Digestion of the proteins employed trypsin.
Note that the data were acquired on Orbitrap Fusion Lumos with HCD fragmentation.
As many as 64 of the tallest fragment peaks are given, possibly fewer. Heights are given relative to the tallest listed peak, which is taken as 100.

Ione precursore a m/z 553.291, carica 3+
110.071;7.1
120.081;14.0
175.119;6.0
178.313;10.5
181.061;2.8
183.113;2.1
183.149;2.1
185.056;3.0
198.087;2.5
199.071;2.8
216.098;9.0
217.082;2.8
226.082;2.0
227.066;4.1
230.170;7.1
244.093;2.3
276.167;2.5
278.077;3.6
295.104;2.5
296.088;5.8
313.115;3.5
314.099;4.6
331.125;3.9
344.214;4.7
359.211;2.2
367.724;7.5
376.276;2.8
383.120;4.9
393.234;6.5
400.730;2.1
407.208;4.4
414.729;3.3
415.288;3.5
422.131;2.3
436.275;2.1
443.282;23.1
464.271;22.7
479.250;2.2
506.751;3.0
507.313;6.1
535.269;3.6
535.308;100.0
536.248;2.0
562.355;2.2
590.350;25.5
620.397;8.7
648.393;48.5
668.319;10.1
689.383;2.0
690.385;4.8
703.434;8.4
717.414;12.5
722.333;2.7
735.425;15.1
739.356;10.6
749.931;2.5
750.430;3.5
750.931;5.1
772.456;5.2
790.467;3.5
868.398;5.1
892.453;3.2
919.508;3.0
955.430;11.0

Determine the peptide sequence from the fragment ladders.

The neutral mass calculated from the precursor m/z 553.291 and charge 3+ is 1656.851 Da.

The y-ion series, read from the C-terminus, with a start of 19.018 (water plus a proton):
y1 175.119: +156.101 = R
y2 276.167: +101.048 = T
y3 407.208: +131.041 = M
y5 668.319: +261.111 = a mass that would fit F + N
y6 739.356: +71.037 = A
y7 868.398: +129.042 = E
y8 955.430: +87.032 = S
Step from the final y ion to the whole peptide (MH+): 702.43 = residues not identified by this step

The b ladder begins at 1.007 (a proton) and is read from the N-terminus:
b1 344.214: +343.207 = N with the terminal +229.16
b2 443.282: +99.068 = V
b3 590.350: +147.068 = F
b4 703.434: +113.084 = L/I
b5 790.467: +87.033 = S
b6 919.508: +129.041 = E

Putting the steps together: (tmt)-NVFLSEA<gap 261.111>MTR. This is not a full sequence. L = Leu or Ile.

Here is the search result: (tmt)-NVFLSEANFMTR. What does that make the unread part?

261.111: NF, 261.111 by calculation
Whole peptide: calculated 1656.850 Da, measured 1656.851.

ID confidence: almost certain
Fragment matches:
mz,ion
590.350,b3
443.282,b2
120.081,imm(F)
955.430,y8
739.356,y6
668.319,y5
703.434,b4
230.170,intact tag
175.119,y1
772.456,b5-H2O
868.398,y7
344.214,b1
407.208,y3
415.288,a2
790.467,b5
919.508,b6
722.333,y6-NH3
276.167,y2
562.355,a3